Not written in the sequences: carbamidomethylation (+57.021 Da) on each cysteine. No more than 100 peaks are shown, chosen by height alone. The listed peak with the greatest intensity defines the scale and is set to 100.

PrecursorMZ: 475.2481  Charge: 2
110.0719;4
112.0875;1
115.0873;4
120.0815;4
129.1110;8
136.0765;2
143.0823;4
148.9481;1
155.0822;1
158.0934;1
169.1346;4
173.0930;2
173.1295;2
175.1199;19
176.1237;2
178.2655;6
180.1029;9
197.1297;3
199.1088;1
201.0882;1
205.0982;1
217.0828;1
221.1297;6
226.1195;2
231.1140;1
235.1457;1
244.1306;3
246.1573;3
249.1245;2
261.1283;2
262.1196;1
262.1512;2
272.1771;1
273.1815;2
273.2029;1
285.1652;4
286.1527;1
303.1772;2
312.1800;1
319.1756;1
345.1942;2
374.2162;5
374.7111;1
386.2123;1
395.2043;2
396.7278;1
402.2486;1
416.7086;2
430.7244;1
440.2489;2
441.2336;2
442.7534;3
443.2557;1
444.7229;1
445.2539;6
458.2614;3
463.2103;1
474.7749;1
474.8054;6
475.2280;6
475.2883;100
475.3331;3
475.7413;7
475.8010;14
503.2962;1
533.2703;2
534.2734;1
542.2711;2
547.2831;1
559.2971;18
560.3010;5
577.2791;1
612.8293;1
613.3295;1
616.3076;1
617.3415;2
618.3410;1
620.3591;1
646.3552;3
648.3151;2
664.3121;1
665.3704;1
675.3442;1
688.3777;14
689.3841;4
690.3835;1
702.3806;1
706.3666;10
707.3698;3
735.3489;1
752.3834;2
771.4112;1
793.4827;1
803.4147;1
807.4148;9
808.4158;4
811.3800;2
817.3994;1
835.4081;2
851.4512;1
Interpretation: AATFNAAQR, 0.99
Molecular formula: C40H64N14O13
Intensity explained: 28%
Cleavages seen: 7 of 8
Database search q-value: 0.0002
Protein match: Adenine deaminase 2 (ade2, Q2K4Q9)
Species: Rhizobium etli
Measured neutral mass: 948.482 Da
Marked peaks: imm. R-NH3 112.0875; a2 115.0873; imm. F 120.0815; b2 143.0823; y1-NH3 158.0934; y1 175.1199; y1 M+1 176.1237; b3-H2O 226.1195; b3 244.1306; y2-NH3 286.1527; y2 303.1772; y3 374.2162; y7-H2O^2 395.2043; y8-H2O^2 430.7244; y4 445.2539; y5-NH3 542.2711; y5 559.2971; y5 M+1 560.3010; y6 706.3666; y6 M+1 707.3698; y7 807.4148; y7 M+1 808.4158
Apparently also in the isolation window: LM[+15.9949]ANTAGVR, 2+, precursor 474.75. Ions: b2 261.1283; y4 402.2486; y5 503.2962; y6 617.3415; y7 688.3777; y8 835.4081

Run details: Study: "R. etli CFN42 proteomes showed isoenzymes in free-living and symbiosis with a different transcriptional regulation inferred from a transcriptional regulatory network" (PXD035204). The sample material stems from Rhizobium etli CFN 42. Experimental condition: strain: CFN42; material: bacteroids from root nodules; setting: symbiosis with Phaseolus vulgaris; time: 18 days post-inoculation. Proteolytic enzyme: trypsin. The fragmentation method was HCD, and the measurements were made on LTQ.